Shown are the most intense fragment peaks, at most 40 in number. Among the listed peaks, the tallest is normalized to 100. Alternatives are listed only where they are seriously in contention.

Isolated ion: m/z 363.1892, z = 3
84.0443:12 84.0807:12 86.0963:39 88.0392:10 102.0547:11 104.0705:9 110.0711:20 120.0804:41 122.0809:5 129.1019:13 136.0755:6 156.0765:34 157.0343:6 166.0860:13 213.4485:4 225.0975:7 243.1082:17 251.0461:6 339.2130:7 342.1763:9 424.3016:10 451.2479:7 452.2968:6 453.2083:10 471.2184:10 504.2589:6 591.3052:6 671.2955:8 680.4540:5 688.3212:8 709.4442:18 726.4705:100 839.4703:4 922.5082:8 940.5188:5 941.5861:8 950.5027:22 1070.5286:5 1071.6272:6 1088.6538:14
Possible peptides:
- M(ox)TRVIEVSH (0.99)
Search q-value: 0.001; Protein match: Dolichyl-diphosphooligosaccharide--protein glycosyltransferase subunit 1 (RPN1, P04843); Position in protein: 230-238; Protein's organism: Homo sapiens; Neutral mass: 1086.546 Da; Stretches of unproven order: R3-V4
Fragment annotation: y1 +H at 156.0765; y2 +S at 243.1082; y3 +V at 342.1763; y4 +E at 471.2184; y7 +RVI at 839.4703; y8 +T at 940.5188; b4 at 504.2589; y2-H2O at 225.0975; y4-H2O at 453.2083; y8-H2O at 922.5082; imm(E-H2O) at 84.0443; imm(L/I) at 86.0963; imm(E) at 102.0547; imm(H) at 110.0711

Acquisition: Organisms in this study: Homo sapiens and Human immunodeficiency virus 1. Sample details: strain: CD4.221-C*12:02; material: B lymphoblastoid cells; treatment: HIV-1 NL4-3 infection; genotype: virus wild type; time: 3 days post infection; extract: HLA class I peptides (W6/32 immunoprecipitation); fraction: odd fraction pool. Note that the peptides were measured with no protease digestion. What were the spectra measured on? Q Exactive HF.